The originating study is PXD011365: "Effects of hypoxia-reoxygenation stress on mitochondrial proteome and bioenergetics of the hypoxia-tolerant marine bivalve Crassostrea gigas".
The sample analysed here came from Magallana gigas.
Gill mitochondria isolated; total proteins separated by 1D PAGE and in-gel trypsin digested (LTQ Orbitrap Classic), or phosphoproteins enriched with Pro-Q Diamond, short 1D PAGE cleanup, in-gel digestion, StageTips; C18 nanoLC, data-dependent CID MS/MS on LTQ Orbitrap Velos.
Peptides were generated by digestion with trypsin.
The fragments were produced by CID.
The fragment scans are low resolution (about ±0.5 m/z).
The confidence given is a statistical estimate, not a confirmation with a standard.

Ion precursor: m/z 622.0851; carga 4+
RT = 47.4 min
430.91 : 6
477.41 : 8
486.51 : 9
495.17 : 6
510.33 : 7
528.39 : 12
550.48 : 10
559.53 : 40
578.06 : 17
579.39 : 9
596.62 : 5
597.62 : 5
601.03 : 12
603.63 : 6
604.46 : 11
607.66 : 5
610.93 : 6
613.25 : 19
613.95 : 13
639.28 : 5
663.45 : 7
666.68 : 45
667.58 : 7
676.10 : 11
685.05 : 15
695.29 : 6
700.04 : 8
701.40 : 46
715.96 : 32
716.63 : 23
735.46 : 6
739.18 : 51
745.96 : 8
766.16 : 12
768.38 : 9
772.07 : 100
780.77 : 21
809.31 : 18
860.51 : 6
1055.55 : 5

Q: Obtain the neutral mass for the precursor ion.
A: 2484.311 Da, where the mass equals 4 times (m/z − 1.00728).

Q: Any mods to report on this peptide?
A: None.

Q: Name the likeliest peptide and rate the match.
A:
1) ATVLNAEKVEVTLEQPNGDKTTK (prob. 99%)

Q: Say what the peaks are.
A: y8^2 = 430.91, y4 = 477.41, b10^2 = 528.39, y10^2 = 559.53, b11^2 = 578.06, y16^3 = 596.62, y12^2 = 666.68, b13-H2O^2 = 676.10, b13^2 = 685.05, y19^3 = 701.40, y13^2 = 715.96, y20^3 = 739.18, y21^3 = 772.07, y14^2 or b22^3 = 780.77, b8-H2O = 809.31, y8 = 860.51, b10 = 1055.55